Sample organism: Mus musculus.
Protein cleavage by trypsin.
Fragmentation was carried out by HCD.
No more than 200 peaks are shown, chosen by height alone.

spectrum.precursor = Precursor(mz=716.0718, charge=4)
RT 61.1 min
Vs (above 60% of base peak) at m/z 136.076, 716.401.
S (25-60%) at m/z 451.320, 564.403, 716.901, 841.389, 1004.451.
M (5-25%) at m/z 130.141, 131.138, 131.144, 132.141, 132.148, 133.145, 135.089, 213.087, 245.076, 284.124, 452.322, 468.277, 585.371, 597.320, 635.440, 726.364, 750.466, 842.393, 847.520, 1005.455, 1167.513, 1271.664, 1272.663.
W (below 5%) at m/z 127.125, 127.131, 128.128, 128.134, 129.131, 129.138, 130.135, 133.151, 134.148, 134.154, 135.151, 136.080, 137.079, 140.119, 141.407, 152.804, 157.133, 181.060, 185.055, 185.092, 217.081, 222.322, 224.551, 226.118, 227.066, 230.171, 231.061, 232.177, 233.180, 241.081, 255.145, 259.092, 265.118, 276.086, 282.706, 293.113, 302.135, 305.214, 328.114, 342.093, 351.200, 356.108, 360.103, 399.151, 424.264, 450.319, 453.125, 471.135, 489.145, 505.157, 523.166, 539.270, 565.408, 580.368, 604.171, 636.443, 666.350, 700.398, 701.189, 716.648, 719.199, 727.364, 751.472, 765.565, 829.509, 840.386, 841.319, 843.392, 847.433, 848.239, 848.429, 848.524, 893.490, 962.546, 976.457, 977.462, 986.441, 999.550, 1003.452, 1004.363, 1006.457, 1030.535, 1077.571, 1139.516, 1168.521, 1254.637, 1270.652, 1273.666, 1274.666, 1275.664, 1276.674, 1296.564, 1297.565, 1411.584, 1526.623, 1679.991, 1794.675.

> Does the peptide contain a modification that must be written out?
Yes. Modification(s): a TMTpro tag on the N-terminus and a TMTpro tag on K18.

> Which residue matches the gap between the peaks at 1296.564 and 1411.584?
Measured gap 115.020 versus residue mass 115.027: a match to aspartate (D).

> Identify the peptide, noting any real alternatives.
[TMTpro]-YEEDYYEDDEEDDPDALK[TMTpro] (99%)

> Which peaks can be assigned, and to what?
mz,ion
127.125,reporter ion
127.131,reporter ion
128.128,reporter ion
128.134,reporter ion
129.131,reporter ion
129.138,reporter ion
130.135,reporter ion
130.141,reporter ion
131.138,reporter ion
131.144,reporter ion
132.141,reporter ion
132.148,reporter ion
133.145,reporter ion
133.151,reporter ion
134.148,reporter ion
134.154,reporter ion
135.151,reporter ion
136.076,imm(Y)
137.079,imm(Y) iso1
185.092,int. DP-CO
213.087,int. DP
217.081,int. ED-CO
227.066,int. ED-H2O
231.061,int. DD
241.081,int. EE-H2O
245.076,int. ED
259.092,int. EE
265.118,int. YE-CO
282.706,y2 2+
284.124,int. PDA
293.113,int. YE
305.214,cleaved tag
328.114,int. DDP
342.093,int. EDD-H2O
360.103,int. EDD
399.151,int. DPDA
424.264,y5 2+
451.320,y1
452.322,y1 iso1
468.277,b1
489.145,int. EDDE
523.166,int. YEDD
564.403,y2
565.408,y2 iso1
597.320,b2
635.440,y3
636.443,y3 iso1
726.364,b3
727.364,b3 iso1
750.466,y4
751.472,y4 iso1
829.509,y5-H2O
841.389,b4
842.393,b4 iso1
843.392,b4 iso2
847.520,y5
848.524,y5 iso1
962.546,y6
976.457,a5
977.462,a5 iso1
986.441,b5-H2O
1004.451,b5
1005.455,b5 iso1
1006.457,b5 iso2
1077.571,y7
1139.516,a6
1167.513,b6
1168.521,b6 iso1
1296.564,b7
1297.565,b7 iso1
1411.584,b8
1526.623,b9

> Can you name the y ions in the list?
y1, y2, y3, y4, y5, y6 and y7.

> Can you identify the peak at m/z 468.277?
The ion b1 gives the peak at m/z 468.277; it corresponds to the first residue (Y), charge 1+.